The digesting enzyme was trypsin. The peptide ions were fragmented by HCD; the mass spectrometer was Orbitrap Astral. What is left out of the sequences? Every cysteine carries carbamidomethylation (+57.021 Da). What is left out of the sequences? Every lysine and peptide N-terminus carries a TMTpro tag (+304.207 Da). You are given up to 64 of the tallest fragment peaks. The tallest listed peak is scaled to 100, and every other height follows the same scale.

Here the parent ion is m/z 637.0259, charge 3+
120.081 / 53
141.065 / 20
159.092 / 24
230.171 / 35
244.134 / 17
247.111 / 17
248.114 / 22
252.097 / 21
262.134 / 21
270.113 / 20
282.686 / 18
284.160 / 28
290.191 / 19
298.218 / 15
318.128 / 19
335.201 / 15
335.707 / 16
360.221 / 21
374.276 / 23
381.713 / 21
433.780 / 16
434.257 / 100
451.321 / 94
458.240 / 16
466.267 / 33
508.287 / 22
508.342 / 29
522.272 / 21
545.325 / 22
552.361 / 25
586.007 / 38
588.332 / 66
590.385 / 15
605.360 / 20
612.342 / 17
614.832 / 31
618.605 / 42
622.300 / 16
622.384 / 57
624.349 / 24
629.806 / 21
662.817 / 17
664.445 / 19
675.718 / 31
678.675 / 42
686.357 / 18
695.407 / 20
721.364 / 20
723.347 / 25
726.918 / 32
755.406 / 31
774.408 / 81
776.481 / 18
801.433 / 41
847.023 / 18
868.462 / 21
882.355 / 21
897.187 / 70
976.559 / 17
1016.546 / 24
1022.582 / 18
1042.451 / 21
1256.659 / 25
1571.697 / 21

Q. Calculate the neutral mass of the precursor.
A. 1908.056 Da, found by subtracting 1.00728 from the m/z and multiplying the difference by 3.

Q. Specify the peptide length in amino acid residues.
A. Length: 12 residues.

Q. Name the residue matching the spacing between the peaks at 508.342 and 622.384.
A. The spacing of 114.042 matches asparagine (N), whose residue mass is 114.043.

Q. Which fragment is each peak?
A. W immonium (159.09), b1 (434.26), y1 (451.32), y2 (508.34), b3 (588.33), y3-NH3 (605.36), y3 (622.38), b4 (774.41), b6 (1016.55), y7 (1022.58)

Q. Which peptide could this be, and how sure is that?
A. EPGWLEGTLNGK (99%)

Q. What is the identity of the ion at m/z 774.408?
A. The signal at m/z 774.408 corresponds to b4, namely the first 4 residues (EPGW), charge 1+.

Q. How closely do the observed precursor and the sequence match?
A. Since the calculated m/z is 637.0273, the error works out to -2.3 ppm.

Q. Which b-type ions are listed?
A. b1, b3, b4 and b6.